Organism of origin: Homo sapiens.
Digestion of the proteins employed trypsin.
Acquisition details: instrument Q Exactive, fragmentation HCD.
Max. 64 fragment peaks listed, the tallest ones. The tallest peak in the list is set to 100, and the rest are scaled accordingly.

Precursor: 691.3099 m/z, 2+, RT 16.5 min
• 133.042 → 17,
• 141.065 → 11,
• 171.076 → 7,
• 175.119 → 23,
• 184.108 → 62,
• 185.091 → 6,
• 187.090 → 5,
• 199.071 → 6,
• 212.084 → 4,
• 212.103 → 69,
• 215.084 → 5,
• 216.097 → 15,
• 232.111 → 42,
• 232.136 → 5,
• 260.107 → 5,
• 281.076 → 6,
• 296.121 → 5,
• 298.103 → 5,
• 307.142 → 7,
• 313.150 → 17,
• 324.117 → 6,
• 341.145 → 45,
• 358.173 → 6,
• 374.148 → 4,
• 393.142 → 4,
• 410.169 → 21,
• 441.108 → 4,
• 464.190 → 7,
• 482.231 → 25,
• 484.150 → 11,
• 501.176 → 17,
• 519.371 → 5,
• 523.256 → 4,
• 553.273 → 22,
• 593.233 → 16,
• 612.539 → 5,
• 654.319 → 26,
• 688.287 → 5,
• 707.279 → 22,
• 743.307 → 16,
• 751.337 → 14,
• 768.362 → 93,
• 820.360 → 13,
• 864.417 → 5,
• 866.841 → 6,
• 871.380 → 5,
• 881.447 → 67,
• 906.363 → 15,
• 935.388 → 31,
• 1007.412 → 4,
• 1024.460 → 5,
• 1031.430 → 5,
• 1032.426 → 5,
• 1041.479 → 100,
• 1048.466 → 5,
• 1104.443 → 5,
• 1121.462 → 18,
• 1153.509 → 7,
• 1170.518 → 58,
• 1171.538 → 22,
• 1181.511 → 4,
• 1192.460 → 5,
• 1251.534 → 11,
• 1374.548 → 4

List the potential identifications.
(+26.02)-NAEC(+57.02)INTAGSYR (probable)

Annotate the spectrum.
{"Imm-C(cam)": 133.042, "b1": 141.065, "y1": 175.119, "a2": 184.108, "b2": 212.103, "int(NT)": 216.097, "a3": 313.150, "b3-NH3": 324.117, "b3": 341.145, "y4": 482.231, "b4-NH3": 484.150, "b4": 501.176, "y5": 553.273, "y6": 654.319, "y7-NH3": 751.337, "y7": 768.362, "y8-NH3": 864.417, "y8": 881.447, "y9": 1041.479, "y10": 1170.518}

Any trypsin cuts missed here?
None were missed.

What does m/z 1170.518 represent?
m/z 1170.518: y10, the last 10 residues (ECINTAGSYR), charge 1+.